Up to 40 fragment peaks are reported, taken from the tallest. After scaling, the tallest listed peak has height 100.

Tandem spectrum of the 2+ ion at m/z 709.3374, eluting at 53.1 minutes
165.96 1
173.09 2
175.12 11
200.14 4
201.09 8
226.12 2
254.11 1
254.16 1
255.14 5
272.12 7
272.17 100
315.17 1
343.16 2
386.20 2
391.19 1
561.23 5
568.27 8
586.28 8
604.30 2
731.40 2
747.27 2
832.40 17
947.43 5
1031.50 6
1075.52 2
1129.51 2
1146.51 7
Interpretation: EAAAKDPSNFDPR
Estimated confidence: 99%
Modifications: none
Monoisotopic mass: 1416.6634 Da
Precursor mass error: -2.2 ppm
Share of listed intensity explained: 93%
Measured neutral mass: 1416.660 Da
Peak identities: 173.09 -> a(2) | 175.12 -> y(1) | 200.14 -> internal-AK | 201.09 -> b(2) | 254.11 -> b(3)-H2O | 254.16 -> y(2)-H2O | 255.14 -> y(2)-NH3 | 272.12 -> b(3) | 272.17 -> y(2) | 315.17 -> a(4) | 343.16 -> b(4) | 386.20 -> internal-AAKD | 561.23 -> internal-PSNFD | 568.27 -> b(6)-H2O | 586.28 -> b(6) | 832.40 -> y(7) | 947.43 -> y(8) | 1075.52 -> y(9) | 1129.51 -> y(10)-NH3 | 1146.51 -> b(11)

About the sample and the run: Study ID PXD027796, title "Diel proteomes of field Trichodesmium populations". Experimental condition: organism: Trichodesmium; material: colonies of mixed morphology; setting: open ocean surface, subtropical Atlantic; extract: SDS protein extract, tryptic digest. enzyme=trypsin. Run on Q Exactive HF.